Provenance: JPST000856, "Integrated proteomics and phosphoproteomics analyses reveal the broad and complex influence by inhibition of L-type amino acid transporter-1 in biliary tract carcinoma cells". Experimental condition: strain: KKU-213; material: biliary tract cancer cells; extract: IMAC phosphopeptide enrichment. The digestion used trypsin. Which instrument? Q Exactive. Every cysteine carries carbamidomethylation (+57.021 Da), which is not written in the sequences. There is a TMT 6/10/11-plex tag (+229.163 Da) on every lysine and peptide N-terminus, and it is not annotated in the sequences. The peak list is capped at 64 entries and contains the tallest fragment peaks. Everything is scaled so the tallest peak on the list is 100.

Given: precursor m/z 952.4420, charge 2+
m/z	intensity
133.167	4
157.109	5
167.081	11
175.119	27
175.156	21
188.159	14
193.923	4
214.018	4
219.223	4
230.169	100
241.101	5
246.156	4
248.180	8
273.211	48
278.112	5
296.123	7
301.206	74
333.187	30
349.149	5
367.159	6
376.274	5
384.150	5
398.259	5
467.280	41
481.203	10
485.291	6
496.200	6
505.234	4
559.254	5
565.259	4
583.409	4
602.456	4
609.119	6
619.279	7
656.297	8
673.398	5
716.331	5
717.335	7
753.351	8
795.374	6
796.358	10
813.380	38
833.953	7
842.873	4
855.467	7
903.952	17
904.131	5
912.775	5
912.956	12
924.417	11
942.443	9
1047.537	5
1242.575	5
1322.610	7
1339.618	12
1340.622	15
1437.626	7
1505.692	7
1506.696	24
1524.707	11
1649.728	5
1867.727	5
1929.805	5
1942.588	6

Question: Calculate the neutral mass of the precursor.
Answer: Take the m/z, subtract 1.00728, multiply what remains by 2, and you get 1902.869 Da.

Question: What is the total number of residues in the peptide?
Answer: 17 residues long.

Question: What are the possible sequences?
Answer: APS(+79.97)PTAEQPPGGGDSAR, secure

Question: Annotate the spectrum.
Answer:
- y1-H2O, 157.109
- y1, 175.119
- tag ion, 230.169
- y2, 246.156
- a1, 273.211
- b1, 301.206
- y3, 333.187
- PGGGD internal, 384.150
- b2, 398.259
- b3-H3PO4, 467.280
- PPGGGD internal, 481.203
- y5, 505.234
- b3, 565.259
- y7, 619.279
- y8, 716.331
- y16-H3PO4++, 753.351
- y9-H2O, 795.374
- y9-NH3, 796.358
- y9, 813.380
- y10-NH3, 924.417
- y13, 1242.575
- y14, 1339.618
- y14 isotope, 1340.622
- y16-H3PO4, 1505.692

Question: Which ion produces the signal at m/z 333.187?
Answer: m/z 333.187 represents y3, namely the last 3 residues (SAR), charge 1+.

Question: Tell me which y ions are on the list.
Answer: y1, y2, y3, y5, y7, y8, y9, y13 and y14.

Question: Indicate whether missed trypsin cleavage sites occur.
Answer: No.